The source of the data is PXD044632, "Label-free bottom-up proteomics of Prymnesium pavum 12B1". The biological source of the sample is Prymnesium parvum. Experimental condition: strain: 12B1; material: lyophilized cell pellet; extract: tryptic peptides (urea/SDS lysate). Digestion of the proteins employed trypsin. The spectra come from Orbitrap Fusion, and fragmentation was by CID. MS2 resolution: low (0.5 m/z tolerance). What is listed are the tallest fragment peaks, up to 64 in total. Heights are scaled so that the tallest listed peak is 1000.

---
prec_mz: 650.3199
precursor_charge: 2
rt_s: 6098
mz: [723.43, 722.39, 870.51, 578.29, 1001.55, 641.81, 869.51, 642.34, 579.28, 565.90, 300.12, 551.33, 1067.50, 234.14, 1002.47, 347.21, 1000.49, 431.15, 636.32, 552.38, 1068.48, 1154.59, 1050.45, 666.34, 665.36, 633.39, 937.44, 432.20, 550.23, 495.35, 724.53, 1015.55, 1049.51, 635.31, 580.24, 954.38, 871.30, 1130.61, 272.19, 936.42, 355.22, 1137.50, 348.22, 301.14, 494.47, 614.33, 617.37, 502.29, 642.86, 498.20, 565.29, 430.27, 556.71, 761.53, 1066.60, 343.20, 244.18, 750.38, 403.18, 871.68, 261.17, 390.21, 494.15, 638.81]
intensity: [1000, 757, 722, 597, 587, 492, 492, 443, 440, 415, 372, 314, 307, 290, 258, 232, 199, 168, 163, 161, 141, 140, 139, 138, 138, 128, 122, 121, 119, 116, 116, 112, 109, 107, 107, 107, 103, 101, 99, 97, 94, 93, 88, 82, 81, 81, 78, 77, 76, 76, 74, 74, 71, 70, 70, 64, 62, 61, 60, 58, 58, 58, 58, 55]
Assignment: GLEMFGNGFLSK (confident, 99%)
PTMs: none
Molecular formula: C59H90N14O17S
Backbone bonds with an ion: 8 of 11
Protein match: Calmodulin (AB1Y20_003892, A0AB34J7Z0)
Measured neutral mass: 1298.625 Da
Identified fragments: {"y7": 722.39, "b5": 578.29, "precursor-H2O++": 641.81, "y8": 869.51, "b3": 300.12, "y5": 551.33, "y2": 234.14, "y3": 347.21, "y9": 1000.49, "b4": 431.15, "y6": 665.36, "a5": 550.23, "b10-NH3": 1049.51, "b6": 635.31, "a3": 272.19, "b9-NH3": 936.42, "b6-H2O": 617.37, "y10++": 565.29, "b10": 1066.60, "a4": 403.18}